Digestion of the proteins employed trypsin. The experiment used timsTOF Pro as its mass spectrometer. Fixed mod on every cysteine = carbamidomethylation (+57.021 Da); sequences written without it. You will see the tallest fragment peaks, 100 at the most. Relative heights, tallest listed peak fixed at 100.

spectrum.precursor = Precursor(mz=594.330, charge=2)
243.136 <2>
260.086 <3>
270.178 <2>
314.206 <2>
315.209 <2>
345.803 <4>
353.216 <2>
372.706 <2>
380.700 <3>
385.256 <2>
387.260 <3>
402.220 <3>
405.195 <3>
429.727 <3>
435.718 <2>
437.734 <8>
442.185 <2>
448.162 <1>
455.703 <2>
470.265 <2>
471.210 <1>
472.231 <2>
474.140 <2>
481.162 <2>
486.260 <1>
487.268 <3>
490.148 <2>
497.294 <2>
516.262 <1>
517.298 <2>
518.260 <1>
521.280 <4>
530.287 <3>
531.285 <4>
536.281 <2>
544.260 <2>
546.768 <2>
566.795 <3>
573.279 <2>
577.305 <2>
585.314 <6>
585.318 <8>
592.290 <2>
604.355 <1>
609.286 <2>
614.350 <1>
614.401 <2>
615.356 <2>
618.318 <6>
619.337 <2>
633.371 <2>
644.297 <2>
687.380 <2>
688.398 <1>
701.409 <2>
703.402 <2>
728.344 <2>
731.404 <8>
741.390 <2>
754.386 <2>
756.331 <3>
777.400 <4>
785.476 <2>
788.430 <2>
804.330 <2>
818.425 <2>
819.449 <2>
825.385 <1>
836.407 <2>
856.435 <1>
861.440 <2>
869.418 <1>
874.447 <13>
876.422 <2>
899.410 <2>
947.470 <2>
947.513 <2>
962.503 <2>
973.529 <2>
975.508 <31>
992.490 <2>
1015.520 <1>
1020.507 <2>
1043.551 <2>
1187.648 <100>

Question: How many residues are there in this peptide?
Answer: 11 amino acid residues.

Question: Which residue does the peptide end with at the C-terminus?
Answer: That is lysine (K).

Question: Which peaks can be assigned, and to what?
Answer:
314.206: b3
405.195: y3
437.734: y8^2
470.265: int PGTLT
585.318: precursor-18^2
619.337: y5
777.400: y7
856.435: y8-18
874.447: y8
975.508: y9
1187.648: precursor

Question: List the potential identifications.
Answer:
* LVTPGTLTEEK	high

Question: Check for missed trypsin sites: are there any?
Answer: No site was missed.

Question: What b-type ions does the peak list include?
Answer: b3.

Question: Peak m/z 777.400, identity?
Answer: The peak at m/z 777.400 is y7: the last 7 residues (GTLTEEK), charge 1+.

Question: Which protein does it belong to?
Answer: DNA mismatch repair protein MutS (mutS, Q57FM9), residues 132 to 142.